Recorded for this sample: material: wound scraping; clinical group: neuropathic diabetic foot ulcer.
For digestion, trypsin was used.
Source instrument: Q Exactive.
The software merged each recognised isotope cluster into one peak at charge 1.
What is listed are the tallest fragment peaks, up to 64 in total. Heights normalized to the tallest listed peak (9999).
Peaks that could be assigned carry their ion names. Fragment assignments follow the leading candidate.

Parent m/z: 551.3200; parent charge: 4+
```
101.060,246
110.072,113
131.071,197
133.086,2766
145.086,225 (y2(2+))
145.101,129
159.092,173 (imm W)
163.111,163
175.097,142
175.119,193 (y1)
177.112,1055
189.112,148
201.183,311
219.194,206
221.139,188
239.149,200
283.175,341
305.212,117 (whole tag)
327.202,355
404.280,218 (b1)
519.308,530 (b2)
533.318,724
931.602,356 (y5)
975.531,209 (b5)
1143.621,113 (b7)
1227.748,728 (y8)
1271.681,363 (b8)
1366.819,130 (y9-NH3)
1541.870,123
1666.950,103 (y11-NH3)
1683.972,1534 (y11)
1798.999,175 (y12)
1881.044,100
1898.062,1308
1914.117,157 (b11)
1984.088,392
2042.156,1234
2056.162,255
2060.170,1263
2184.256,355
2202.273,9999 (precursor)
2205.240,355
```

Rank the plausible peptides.
(+304.21)-VDNWRPAQPLK(+304.21)NR (0.99)

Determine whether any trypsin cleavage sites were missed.
Cleavage did not occur after K11; the total is 1.

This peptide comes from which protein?
Carbonic anhydrase 2 (CA2, P00918), residues 241 to 253.